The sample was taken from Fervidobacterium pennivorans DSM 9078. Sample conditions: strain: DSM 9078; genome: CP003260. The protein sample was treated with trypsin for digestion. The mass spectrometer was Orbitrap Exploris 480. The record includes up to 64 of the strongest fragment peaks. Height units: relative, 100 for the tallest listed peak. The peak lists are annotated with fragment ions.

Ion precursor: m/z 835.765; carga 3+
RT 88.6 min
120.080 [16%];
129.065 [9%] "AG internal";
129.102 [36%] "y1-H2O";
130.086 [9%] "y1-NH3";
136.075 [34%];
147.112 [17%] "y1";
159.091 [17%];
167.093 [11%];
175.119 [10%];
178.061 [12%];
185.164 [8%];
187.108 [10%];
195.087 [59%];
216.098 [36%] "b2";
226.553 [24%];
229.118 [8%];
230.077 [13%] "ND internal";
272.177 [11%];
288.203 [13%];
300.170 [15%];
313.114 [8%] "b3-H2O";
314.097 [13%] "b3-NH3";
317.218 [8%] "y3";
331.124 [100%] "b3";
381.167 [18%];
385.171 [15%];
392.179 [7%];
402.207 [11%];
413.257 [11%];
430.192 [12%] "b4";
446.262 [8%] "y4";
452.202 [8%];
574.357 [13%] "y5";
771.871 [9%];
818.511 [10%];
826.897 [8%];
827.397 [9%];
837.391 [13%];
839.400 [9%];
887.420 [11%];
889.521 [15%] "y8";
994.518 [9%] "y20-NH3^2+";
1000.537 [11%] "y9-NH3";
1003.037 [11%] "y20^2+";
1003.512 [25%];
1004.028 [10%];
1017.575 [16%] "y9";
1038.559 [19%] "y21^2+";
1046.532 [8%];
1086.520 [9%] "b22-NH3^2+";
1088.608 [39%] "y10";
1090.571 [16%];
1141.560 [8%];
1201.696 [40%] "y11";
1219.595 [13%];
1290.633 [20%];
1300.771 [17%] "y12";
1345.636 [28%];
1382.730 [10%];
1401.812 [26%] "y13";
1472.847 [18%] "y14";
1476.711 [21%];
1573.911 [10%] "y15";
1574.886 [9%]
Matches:
- TNDVAGDGTTTATVLAQAMIKEGLK, secure, 99%
Elemental formula: C105H181N29O39S; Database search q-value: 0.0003; Measured neutral mass: 2504.273 Da